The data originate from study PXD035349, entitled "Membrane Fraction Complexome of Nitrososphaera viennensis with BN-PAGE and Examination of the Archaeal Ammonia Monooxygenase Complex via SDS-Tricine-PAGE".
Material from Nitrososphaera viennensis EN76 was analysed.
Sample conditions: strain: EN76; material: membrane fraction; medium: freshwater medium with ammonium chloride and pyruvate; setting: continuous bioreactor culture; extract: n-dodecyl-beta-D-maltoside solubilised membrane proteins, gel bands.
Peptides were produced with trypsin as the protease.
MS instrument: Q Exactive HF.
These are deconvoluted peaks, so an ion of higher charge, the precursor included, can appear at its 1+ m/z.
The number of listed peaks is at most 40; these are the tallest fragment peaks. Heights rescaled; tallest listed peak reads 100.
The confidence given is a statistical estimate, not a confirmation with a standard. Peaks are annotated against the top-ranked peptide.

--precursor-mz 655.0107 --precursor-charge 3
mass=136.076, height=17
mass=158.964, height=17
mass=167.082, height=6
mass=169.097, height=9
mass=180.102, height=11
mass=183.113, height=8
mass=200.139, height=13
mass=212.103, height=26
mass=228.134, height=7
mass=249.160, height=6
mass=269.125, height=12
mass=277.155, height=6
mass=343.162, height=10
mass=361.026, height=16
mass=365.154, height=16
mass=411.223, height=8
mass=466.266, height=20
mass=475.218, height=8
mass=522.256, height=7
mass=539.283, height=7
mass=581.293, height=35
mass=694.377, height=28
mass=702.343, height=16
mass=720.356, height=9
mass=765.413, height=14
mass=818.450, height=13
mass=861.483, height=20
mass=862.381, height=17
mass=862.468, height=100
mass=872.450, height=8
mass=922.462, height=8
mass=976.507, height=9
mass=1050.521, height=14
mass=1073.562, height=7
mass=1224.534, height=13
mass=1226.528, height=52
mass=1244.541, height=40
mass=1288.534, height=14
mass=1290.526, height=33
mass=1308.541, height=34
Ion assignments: y8 862.468; y5 581.293; y6 694.377; PN internal 212.103; y4 466.266; imm(Y) 136.076; b6-H2O 702.343; y7 765.413; a2 200.139; GPN internal 269.125; b3 343.162; b6 720.356; y9 976.507; PA internal 169.097; b8-H2O 872.450; b5-H2O 539.283; b2 228.134; y10 1073.562; YI internal 277.155; YI-CO internal 249.160
Call: QVDITYIGPNPAIN[+0.9840]GYVK
Conf.: 99%
Matched intensity: 50%
Cleavages seen: 10 of 17
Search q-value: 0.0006
Protein match: ABC uptake transporter, substrate-binding protein (NVIE_024150, A0A060HND3)
Organism: Nitrososphaera viennensis
Residues whose order the peaks leave open: Q1-V2, I4-Y6, I7-G8, G15-K18